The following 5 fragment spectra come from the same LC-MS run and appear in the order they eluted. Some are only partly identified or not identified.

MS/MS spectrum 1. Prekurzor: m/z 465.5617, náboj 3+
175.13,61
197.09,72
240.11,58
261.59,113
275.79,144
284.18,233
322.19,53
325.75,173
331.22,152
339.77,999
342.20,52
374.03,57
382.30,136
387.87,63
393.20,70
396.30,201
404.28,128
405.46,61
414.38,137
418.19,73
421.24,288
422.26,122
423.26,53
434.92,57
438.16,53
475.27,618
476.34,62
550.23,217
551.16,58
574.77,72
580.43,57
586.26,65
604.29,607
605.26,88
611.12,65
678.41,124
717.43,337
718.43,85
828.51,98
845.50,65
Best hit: SSVFQEIYHER, 65%
Fragment assignments:
175.13,61 unassigned
197.09,72 unassigned
240.11,58 unassigned
261.59,113 unassigned
275.79,144 unassigned
284.18,233 unassigned
322.19,53 unassigned
325.75,173 y7+++
331.22,152 unassigned
339.77,999 b6++
342.20,52 unassigned
374.03,57 unassigned
382.30,136 unassigned
387.87,63 unassigned
393.20,70 unassigned
396.30,201 b7++
404.28,128 unassigned
405.46,61 unassigned
414.38,137 unassigned
418.19,73 unassigned
421.24,288 b4
422.26,122 unassigned
423.26,53 unassigned
434.92,57 unassigned
438.16,53 unassigned
475.27,618 unassigned
476.34,62 unassigned
550.23,217 unassigned
551.16,58 unassigned
574.77,72 unassigned
580.43,57 unassigned
586.26,65 y4-H2O
604.29,607 y4
605.26,88 y4 iso1
611.12,65 unassigned
678.41,124 b6
717.43,337 y5
718.43,85 y5 iso1
828.51,98 unassigned
845.50,65 unassigned

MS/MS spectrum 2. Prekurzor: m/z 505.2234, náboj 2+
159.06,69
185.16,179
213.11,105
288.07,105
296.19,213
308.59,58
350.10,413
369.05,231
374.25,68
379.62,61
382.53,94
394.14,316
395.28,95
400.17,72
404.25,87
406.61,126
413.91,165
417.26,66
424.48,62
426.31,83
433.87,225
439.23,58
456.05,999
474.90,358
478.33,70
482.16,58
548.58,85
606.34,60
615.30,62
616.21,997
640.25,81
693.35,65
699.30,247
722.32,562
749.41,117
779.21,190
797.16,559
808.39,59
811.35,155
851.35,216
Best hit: unknown

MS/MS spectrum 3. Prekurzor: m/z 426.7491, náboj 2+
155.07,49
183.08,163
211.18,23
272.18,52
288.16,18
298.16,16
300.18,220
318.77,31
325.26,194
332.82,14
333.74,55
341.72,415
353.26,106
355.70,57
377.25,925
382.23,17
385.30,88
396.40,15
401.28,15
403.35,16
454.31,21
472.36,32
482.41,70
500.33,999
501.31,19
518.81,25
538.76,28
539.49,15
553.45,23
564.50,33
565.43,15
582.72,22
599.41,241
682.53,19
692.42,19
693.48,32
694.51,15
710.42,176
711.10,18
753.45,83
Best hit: unassigned

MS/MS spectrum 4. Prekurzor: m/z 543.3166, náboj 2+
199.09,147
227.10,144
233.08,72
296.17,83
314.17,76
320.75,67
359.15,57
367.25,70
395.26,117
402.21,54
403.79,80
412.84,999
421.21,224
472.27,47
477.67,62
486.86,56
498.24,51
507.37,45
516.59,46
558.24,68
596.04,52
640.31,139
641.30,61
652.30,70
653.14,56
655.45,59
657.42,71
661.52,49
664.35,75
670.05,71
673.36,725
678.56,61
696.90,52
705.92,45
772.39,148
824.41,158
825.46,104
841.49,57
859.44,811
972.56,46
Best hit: no reliable match

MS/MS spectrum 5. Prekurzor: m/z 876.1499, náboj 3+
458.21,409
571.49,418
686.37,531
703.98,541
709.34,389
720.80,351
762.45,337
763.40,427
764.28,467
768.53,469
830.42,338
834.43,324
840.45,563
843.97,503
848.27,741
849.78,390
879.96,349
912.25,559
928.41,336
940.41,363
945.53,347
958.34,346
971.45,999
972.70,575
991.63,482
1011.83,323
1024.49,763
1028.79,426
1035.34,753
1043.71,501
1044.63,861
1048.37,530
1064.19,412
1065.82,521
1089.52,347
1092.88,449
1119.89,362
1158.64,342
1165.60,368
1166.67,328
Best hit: VASALVPSQLIYNLIVSATDLGPER, 90%
Bond coverage: 6 of 24
Fragment assignments:
458.21,409 y4
571.49,418 y5
686.37,531 y6
703.98,541 unassigned
709.34,389 unassigned
720.80,351 unassigned
762.45,337 unassigned
763.40,427 unassigned
764.28,467 unassigned
768.53,469 unassigned
830.42,338 unassigned
834.43,324 unassigned
840.45,563 unassigned
843.97,503 unassigned
848.27,741 unassigned
849.78,390 unassigned
879.96,349 unassigned
912.25,559 unassigned
928.41,336 unassigned
940.41,363 unassigned
945.53,347 y9
958.34,346 unassigned
971.45,999 b19++
972.70,575 unassigned
991.63,482 unassigned
1011.83,323 unassigned
1024.49,763 unassigned
1028.79,426 b20++
1035.34,753 unassigned
1043.71,501 y19++
1044.63,861 y10
1048.37,530 unassigned
1064.19,412 unassigned
1065.82,521 unassigned
1089.52,347 unassigned
1092.88,449 unassigned
1119.89,362 unassigned
1158.64,342 unassigned
1165.60,368 unassigned
1166.67,328 unassigned

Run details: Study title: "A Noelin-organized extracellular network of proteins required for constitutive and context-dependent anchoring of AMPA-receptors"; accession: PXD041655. Organisms in this study: Mus musculus and Rattus norvegicus. The study asks how secreted Noelin (olfactomedin) proteins organize an extracellular network that anchors AMPA-type glutamate receptors. Solubilized brain membrane fractions from wild-type and Noelin knockout mice were affinity-purified with antibodies against Noelin-1, a His tag or the AMPA receptor subunits GluA1-4, and the co-purified proteins were identified by mass spectrometry. Conditions of this sample: method: Orbitrap Elite, nanoLC-MS/MS, CID top-10, positive; genotype: wild type; treatment: affinity purification with anti-GluA1-4 antibody mix. Proteins were subjected to digestion with trypsin. Tandem mass spectra were obtained by CID. Fragment masses are of low resolution, good to about 0.5 m/z.